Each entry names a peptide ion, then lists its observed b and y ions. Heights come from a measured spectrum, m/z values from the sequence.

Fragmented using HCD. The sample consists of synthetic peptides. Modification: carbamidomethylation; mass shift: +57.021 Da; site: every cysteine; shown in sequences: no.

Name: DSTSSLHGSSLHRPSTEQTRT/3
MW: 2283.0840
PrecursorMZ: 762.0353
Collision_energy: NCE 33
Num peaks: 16
203.07 4 b2+
478.18 2 b5+
505.27 4 y4+
538.28 4 y9++
606.81 7 y10++
663.35 2 y11++
683.33 7 b13++
706.87 7 y12++
750.38 27 y13++
778.89 100 y14++
847.42 100 y15++
903.96 20 y16++
919.45 16 y8+
947.48 22 y17++
991.00 22 y18++
1041.52 7 y19++

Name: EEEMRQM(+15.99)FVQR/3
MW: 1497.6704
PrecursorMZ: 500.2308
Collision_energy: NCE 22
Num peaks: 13
175.12 9 y1+
201.63 5 y3++
259.09 8 b2+
275.16 12 y4++
303.18 24 y2+
402.25 66 y3+
490.76 53 y7++
549.31 100 y4+
556.28 56 y8++
620.80 80 y9++
685.32 5 y10++
696.35 6 y5+
824.41 6 y6+

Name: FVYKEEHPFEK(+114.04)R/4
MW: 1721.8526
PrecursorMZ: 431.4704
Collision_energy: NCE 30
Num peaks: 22
175.12 39 y1+
247.14 70 b2+
395.71 100 y5++
417.26 20 y2+
438.56 15 y9+++
464.24 19 y6++
467.23 19 b7++
492.91 49 y10+++
525.94 12 y11+++
528.76 5 y7++
538.30 4 b4+
546.30 38 y3+
593.29 49 y8++
653.81 4 b10++
657.33 98 y9++
667.34 8 b5+
693.37 46 y4+
738.87 19 y10++
790.42 77 y5+
796.39 12 b6+
927.48 6 y6+
933.45 22 b7+

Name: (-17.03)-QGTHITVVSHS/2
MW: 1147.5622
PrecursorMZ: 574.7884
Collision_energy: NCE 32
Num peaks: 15
106.05 2 y1+
243.11 80 y2+
330.14 47 y3+
407.17 100 b4+
429.21 21 y4+
440.24 15 y8++
520.25 56 b5+
522.27 25 b10++
528.28 11 y5+
621.30 30 b6+
629.33 48 y6+
720.37 33 b7+
742.41 25 y7+
819.44 36 b8+
906.47 44 b9+

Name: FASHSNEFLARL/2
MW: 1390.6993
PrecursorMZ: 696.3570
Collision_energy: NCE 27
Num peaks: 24
132.10 4 y1+
219.11 12 b2+
288.20 7 y2+
306.14 4 b3+
359.24 12 y3+
443.20 19 b4+
472.32 11 y4+
530.24 11 b5+
543.79 78 y9++
587.30 100 y10++
619.39 18 y5+
622.82 30 y11++
630.81 28 b11++
644.28 4 b6+
748.44 11 y6+
773.32 8 b7+
862.48 31 y7+
920.39 5 b8+
949.51 78 y8+
1033.47 6 b9+
1086.57 15 y9+
1104.51 4 b10+
1173.60 16 y10+
1244.64 2 y11+

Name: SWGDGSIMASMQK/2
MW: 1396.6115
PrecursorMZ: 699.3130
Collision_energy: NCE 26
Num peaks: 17
147.11 7 y1+
274.12 53 b2+
275.17 4 y2+
331.14 5 b3+
406.21 6 y3+
446.17 7 b4+
493.24 16 y4+
503.19 1 b5+
564.28 16 y5+
655.80 7 y12++
695.32 30 y6+
703.30 1 b7+
808.41 14 y7+
895.44 7 y8+
952.46 21 y9+
1067.49 14 y10+
1124.51 100 y11+

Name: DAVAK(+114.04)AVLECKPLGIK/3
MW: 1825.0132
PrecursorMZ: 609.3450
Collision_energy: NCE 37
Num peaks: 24
147.11 33 y1+
187.07 75 b2+
260.20 6 y2+
286.14 26 b3+
300.16 4 b5++
317.22 20 y3+
357.18 9 b4+
385.21 17 b7++
408.24 7 y7++
430.30 6 y4+
527.36 100 y5+
529.31 14 y9++
578.84 5 y10++
599.31 4 b5+
614.36 17 y11++
655.45 12 y6+
670.35 6 b6+
735.43 12 y12++
770.95 12 y13++
815.48 35 y7+
944.52 39 y8+
1057.61 58 y9+
1156.68 27 y10+
1227.71 41 y11+

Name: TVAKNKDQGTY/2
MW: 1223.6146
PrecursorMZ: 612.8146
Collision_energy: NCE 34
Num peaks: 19
182.08 50 y1+
201.12 100 b2+
272.16 12 b3+
283.13 23 y2+
340.15 5 y3+
468.21 6 y4+
477.24 15 y8++
512.76 46 y9++
514.30 5 b5+
522.28 12 b10++
562.29 10 y10++
583.24 4 y5+
711.33 15 y6+
757.42 9 b7+
825.37 40 y7+
885.48 8 b8+
942.50 8 b9+
953.47 29 y8+
1024.51 72 y9+

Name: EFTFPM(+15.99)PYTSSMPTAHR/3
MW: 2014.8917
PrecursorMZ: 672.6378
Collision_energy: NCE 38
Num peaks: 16
175.12 62 y1+
277.12 25 b2+
291.16 28 y5++
312.18 6 y2+
378.17 5 b3+
383.21 19 y3+
484.26 19 y4+
581.32 100 y5+
624.30 6 y11++
712.36 16 y6+
769.32 6 b6+
799.39 25 y7+
886.42 40 y8+
987.47 49 y9+
1150.53 8 y10+
1247.58 90 y11+

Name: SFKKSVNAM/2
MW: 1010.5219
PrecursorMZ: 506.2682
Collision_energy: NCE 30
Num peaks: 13
150.06 100 y1+
221.10 73 y2+
235.11 45 b2+
335.14 14 y3+
389.22 40 y7++
396.22 19 b7++
431.74 54 b8++
462.75 20 y8++
649.33 62 y6+
677.40 28 b6+
777.43 99 y7+
791.44 32 b7+
862.48 36 b8+

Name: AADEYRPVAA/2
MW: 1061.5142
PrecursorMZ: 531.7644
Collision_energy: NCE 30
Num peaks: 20
90.05 56 y1+
143.08 46 b2+
161.09 29 y2+
258.11 32 b3+
260.16 5 y3+
353.66 6 b6++
357.21 8 y4+
387.15 6 b4+
402.19 8 b7++
451.72 8 b8++
460.73 2 y8++
487.24 5 b9++
513.31 22 y5+
676.38 52 y6+
706.32 14 b6+
805.42 31 y7+
902.44 31 b8+
920.45 100 y8+
973.47 7 b9+
991.48 28 y9+

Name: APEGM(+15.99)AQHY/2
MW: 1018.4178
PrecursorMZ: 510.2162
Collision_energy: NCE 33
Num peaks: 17
169.10 25 b2+
182.08 9 y1+
298.14 6 b3+
319.14 35 y2+
361.65 2 y6++
419.68 3 b8++
447.20 4 y3+
474.70 100 y8++
502.20 5 b5+
518.24 9 y4+
573.23 2 b6+
665.27 4 y5+
701.29 4 b7+
722.29 34 y6+
838.35 2 b8+
851.34 36 y7+
948.39 6 y8+

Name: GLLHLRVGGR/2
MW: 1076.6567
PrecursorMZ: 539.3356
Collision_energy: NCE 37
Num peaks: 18
171.11 34 b2+
175.12 100 y1+
232.14 8 y2+
284.20 7 b3+
289.16 19 y3+
329.21 5 y6++
345.72 4 b6++
388.23 41 y4+
397.74 40 y7++
421.26 34 b4+
454.28 40 y8++
510.82 7 y9++
534.34 27 b5+
544.33 10 y5+
657.42 11 y6+
690.44 11 b6+
794.47 12 y7+
903.55 19 b9+

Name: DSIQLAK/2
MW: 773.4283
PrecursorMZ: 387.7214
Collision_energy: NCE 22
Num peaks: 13
147.11 21 y1+
203.07 37 b2+
218.15 21 y2+
286.69 17 y5++
316.15 5 b3+
330.21 11 y6++
331.23 28 y3+
444.21 5 b4+
459.29 89 y4+
557.29 4 b5+
572.38 100 y5+
628.33 2 b6+
659.41 11 y6+